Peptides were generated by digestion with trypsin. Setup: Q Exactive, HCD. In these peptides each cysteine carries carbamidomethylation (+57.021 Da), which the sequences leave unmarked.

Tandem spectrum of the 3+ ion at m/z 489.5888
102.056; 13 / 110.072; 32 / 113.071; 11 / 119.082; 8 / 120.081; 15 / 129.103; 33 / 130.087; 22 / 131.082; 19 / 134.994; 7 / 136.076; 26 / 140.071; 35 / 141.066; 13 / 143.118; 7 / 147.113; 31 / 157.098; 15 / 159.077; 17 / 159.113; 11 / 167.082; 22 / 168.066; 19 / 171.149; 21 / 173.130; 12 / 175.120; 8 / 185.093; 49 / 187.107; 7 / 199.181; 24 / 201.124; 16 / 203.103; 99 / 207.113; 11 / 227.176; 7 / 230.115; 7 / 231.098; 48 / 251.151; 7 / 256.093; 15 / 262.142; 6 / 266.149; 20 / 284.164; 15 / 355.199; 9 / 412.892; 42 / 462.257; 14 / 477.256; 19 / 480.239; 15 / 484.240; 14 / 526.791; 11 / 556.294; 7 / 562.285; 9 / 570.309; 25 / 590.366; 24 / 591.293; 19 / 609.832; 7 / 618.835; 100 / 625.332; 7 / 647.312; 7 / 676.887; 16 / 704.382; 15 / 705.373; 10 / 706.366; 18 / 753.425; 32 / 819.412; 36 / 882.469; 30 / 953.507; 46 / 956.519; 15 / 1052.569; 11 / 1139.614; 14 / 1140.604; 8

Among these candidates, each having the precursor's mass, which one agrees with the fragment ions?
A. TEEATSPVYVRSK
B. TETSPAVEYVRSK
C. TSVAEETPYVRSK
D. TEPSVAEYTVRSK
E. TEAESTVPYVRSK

D, which is TEPSVAEYTVRSK. Ion matches (b and y): 3 for A, 3 for B, 1 for C, 12 for D and 3 for E.

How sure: 0.99
What each peak is: 147.113: y1, 590.366: y5, 753.425: y6, 882.469: y7, 953.507: y8, 477.256: y8++, 1052.569: y9, 526.791: y9++, 1139.614: y10, 570.309: y10++, 618.835: y11++, 412.892: y11+++, 231.098: b2, 129.103: y1-H2O, 130.087: y1-NH3, 609.832: y11-H2O++, 203.103: a2, 157.098: int(PS-CO), 159.113: int(SV-CO), 167.082: int(PS-H2O), 173.130: int(TV-CO), 185.093: int(PS), 187.107: int(SV), 201.124: int(TV), 355.199: int(PSVA), 484.240: int(PSVAE), 102.056: imm. E, 136.076: imm. Y